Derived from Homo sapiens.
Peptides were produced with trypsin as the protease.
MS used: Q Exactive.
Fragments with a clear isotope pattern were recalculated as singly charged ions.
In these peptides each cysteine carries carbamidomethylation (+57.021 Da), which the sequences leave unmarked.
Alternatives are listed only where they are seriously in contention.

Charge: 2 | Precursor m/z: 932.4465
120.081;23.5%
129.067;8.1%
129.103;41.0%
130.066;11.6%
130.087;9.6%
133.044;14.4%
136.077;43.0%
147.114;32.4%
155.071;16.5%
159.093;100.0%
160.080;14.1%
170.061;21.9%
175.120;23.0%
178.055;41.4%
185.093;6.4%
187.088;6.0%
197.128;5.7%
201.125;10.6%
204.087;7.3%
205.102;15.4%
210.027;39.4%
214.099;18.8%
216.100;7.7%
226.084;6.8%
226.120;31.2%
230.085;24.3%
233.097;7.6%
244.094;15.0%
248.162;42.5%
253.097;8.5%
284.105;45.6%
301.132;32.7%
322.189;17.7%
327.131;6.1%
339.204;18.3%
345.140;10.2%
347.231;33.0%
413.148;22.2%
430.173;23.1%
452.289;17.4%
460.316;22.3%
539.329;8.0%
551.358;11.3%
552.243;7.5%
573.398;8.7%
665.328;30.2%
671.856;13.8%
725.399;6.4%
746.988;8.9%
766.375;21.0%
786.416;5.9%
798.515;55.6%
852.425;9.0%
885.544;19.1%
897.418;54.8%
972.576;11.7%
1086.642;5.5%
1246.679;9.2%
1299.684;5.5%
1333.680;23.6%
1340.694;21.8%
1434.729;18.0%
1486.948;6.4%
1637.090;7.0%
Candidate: WNETSCNSSPQLLVTK (confidence 0.99)
Modified residues: only the fixed ones
Chemical formula: C79H126N22O28S
Calculated monoisotopic mass: 1862.8833 Da
Mass error: -2.6 ppm
Backbone bonds with an ion: 11 of 15
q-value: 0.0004
From protein: Flap endonuclease GEN homolog 1 (GEN1, Q17RS7)
Organism: Homo sapiens
Measured neutral mass: 1862.878 Da
Stretches of unproven order: W1-N2, S5-N7, P10-Q11
Fragment assignments:
- y1+ +K, 147.114
- y2+ +T, 248.162
- y3+ +V, 347.231
- y4+ +L, 460.316
- y5+ +L, 573.398
- y7+ +PQ, 798.515
- y8+ +S, 885.544
- y9+ +S, 972.576
- y12+ +SCN, 1333.680
- y13+ +T, 1434.729
- b2+ +WN, 301.132
- b3+ +E, 430.173
- y1-H2O+, 129.103
- y1-NH3+, 130.087
- b2-NH3+, 284.105
- b3-NH3+, 413.148
- internal NET-H2O, 327.131
- internal PQL, 339.204
- internal NET, 345.140
- internal PQLL, 452.289
- internal PQLLV, 551.358
- immonium C(cam), 133.044
- immonium W, 159.093